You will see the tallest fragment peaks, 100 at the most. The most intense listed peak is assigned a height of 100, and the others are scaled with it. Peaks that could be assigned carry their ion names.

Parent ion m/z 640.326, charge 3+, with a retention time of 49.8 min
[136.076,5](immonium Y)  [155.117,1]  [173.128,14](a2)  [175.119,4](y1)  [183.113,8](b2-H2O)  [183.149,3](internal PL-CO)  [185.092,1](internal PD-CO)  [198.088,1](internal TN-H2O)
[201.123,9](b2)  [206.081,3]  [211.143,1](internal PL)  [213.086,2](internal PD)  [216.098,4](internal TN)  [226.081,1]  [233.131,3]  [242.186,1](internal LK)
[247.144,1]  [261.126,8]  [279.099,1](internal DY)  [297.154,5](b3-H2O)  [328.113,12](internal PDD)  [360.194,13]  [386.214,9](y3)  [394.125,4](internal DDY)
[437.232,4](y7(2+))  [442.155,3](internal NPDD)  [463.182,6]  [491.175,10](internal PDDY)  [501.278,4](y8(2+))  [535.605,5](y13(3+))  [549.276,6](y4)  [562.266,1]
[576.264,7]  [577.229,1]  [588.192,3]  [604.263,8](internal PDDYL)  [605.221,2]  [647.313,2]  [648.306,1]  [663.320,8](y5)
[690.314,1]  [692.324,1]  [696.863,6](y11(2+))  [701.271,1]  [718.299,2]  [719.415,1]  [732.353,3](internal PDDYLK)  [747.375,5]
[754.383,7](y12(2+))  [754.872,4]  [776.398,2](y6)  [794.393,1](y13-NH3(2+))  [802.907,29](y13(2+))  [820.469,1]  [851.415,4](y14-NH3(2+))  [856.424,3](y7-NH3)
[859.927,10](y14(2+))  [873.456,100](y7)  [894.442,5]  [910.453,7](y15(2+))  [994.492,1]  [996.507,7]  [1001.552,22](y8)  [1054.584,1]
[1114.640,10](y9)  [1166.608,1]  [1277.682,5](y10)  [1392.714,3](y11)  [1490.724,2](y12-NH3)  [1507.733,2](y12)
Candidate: VTNPDDYLKPLNYPNR 99%
Modifications: none | Cleavages seen: 14 of 15 | Source protein: Amidase domain-containing protein (SMACR_00188, A0A8S9A6J7) | Location: 436-451 | Organism: Sordaria macrospora

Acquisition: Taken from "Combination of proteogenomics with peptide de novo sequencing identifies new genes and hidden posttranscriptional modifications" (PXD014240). Derived from Sordaria macrospora. Recorded for this sample: strain: R19027 (wild type); genotype: wild type; genome: PRJNA391581; material: mycelium; time: 7 days; medium: BMM liquid medium; method: trypsin digestion, pH 8. Digest: trypsin.